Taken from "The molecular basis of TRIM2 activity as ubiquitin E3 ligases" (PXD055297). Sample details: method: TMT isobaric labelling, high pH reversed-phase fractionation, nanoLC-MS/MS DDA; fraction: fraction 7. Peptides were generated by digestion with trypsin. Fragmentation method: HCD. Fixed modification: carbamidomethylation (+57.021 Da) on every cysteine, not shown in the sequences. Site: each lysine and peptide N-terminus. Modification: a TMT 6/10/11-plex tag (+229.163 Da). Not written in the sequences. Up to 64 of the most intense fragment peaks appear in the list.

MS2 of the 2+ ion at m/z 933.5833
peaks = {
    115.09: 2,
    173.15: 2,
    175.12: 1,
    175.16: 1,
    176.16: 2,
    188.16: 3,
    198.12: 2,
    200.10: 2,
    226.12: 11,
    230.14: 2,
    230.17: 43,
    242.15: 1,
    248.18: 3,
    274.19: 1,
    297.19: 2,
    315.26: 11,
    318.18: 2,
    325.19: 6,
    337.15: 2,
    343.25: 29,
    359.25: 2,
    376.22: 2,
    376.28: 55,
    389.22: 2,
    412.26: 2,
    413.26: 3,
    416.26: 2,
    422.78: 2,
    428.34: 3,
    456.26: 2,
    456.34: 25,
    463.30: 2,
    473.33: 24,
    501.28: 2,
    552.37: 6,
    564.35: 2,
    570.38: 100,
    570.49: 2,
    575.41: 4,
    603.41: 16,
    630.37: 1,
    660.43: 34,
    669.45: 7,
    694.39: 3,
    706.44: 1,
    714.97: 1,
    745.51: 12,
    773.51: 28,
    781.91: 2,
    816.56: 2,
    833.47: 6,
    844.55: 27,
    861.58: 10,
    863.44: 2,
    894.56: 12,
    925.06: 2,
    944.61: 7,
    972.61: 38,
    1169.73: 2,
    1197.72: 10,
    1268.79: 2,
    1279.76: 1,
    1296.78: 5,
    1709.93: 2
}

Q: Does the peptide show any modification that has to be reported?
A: None.

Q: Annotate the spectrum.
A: 376.28: y1, 473.33: y2, 570.38: y3, 669.45: y4, 894.56: y6, 343.25: b1, 456.34: b2, 603.41: b3, 660.43: b4, 773.51: b5, 844.55: b6, 972.61: b7, 1197.72: b9, 1296.78: b10, 359.25: y1-NH3, 552.37: y3-H2O, 1279.76: b10-NH3, 315.26: a1, 428.34: a2, 575.41: a3, 745.51: a5, 944.61: a7, 1268.79: a10, 198.12: int QP-CO, 200.10: int AQ, 226.12: int QP, 242.15: int GIA, 318.18: int LFG, 325.19: int PQV, 389.22: int FGIA, 230.17: intact tag

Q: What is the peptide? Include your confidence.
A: LLFGIAQPQVPPK
Conf.: 0.99

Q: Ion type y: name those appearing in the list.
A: y1, y2, y3, y4 and y6.

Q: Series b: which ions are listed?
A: b1, b2, b3, b4, b5, b6, b7, b9 and b10.

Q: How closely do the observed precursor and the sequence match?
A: Taking 933.5845 as the calculated m/z, the error equals -1.3 ppm.